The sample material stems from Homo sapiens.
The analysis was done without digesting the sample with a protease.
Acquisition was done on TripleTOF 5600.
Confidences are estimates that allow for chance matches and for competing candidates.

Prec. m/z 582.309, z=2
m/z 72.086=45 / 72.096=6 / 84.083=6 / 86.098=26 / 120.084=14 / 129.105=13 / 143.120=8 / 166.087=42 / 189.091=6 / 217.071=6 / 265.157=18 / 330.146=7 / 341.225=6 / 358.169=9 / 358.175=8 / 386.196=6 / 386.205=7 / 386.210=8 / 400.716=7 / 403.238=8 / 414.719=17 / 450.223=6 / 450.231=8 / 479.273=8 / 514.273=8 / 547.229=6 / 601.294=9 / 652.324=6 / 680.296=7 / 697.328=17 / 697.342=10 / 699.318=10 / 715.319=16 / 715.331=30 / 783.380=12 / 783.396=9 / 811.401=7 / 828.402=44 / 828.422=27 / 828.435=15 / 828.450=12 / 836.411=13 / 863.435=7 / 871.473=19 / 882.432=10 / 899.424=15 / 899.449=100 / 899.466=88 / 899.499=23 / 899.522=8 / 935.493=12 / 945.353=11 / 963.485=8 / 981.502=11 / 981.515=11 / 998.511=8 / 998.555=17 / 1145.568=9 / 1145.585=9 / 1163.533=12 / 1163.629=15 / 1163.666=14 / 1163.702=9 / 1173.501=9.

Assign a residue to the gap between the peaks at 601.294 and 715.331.
Measured gap 114.037 versus residue mass 114.043: a match to asparagine (N).

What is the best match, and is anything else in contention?
KEQQSNIAVF (confidence 99%)

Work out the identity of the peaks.
y1 166.087, y2 265.157, b3 386.205, b5 601.294, b6 715.331, b6^2+ 358.175, b7 828.422, b7^2+ 414.719, b8 899.466, b8^2+ 450.231, b9 998.511, b6-H2O 697.328, b7-NH3 811.401, b8-NH3 882.432, b9-NH3 981.502, immonium L/I 86.098

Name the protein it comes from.
Serum response factor-binding protein 1 (SRFBP1, Q8NEF9), residues 411 to 420.